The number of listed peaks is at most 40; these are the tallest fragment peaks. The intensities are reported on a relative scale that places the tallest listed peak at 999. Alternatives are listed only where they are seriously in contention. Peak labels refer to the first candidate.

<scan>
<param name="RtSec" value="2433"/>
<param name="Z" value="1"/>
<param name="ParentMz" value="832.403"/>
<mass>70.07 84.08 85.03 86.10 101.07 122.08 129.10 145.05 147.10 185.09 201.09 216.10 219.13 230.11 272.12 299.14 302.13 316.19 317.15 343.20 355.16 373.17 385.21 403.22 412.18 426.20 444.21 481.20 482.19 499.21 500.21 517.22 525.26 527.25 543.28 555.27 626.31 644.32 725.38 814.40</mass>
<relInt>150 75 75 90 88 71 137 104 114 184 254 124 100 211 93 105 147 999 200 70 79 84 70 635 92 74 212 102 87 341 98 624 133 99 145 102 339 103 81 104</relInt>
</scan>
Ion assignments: y2 +SL = 219.13, y3 +P = 316.19, y4 +S = 403.22, b2 +AE = 201.09, b3 +T = 302.13, b5 +QS = 517.22, y4-H2O = 385.21, b4-H2O = 412.18, b5-H2O = 499.21, precursor-H2O = 814.40, internal SP = 185.09, internal QS = 216.10, internal TQ = 230.11, internal SPS = 272.12, internal TQS-H2O = 299.14, internal TQS = 317.15, imm P = 70.07, imm L/I = 86.10, imm Q = 101.07
Candidate sequences:
#1 AETQSPSL	0.99
Chemical formula: C34H57N9O15
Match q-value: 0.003
Precursor neutral mass: 831.396 Da

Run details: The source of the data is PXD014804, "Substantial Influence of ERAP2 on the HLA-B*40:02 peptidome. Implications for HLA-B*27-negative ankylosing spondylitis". This one is from Homo sapiens. Conditions of this sample: strain: HMy2.C1R transfected with HLA-B*40:02; material: B lymphoblastoid cells; extract: HLA class I-bound peptides (W6/32 immunoaffinity, acid elution). The experiment did not involve protease digestion of the sample. Acquisition: HCD on Q Exactive.